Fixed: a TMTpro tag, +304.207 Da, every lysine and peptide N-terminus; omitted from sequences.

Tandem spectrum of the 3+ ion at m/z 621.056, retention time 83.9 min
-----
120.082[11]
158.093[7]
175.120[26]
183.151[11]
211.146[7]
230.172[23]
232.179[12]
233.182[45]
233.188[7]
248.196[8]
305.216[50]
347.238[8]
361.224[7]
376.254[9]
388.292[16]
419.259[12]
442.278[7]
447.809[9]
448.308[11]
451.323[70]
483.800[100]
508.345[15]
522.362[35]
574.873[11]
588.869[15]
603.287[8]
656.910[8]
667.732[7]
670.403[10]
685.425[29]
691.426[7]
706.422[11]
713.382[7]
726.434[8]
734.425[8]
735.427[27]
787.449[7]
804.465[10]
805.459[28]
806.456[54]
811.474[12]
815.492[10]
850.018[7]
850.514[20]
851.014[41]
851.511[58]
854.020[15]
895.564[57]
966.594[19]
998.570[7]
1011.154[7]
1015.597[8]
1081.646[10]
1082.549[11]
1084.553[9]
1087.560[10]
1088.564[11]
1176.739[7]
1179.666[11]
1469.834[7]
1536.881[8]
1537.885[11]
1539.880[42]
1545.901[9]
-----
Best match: NKDPLYAK 0.95
Mods: only the fixed ones; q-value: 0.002; Protein: Chromodomain-helicase-DNA-binding protein 5 (Chd5, A2A8L1); Neutral mass: 1860.146 Da; Order not shown by the fragments: K2-D3, P4-L5
Peak labels: 305.216 is intact tag, 419.259 is b1, 451.323 is y1, 483.800 is b3 2+, 522.362 is y2, 588.869 is b5 2+, 670.403 is b6 2+, 685.425 is y3, 895.564 is y5, 966.594 is b3, 1176.739 is b5

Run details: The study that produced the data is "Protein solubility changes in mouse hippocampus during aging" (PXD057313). Source organism: Mus musculus. The study examines how protein solubility changes in the mouse hippocampus during aging, profiling soluble and insoluble protein fractions. Samples from different ages and fractions were labelled with 18-plex TMT, pooled, and fractionated by basic pH reverse phase chromatography, so each run holds all conditions. Conditions of this sample: run type: fraction series; material: hippocampus; fraction: 13. Protease: trypsin. Spectra were recorded on Orbitrap Exploris 480 using HCD fragmentation.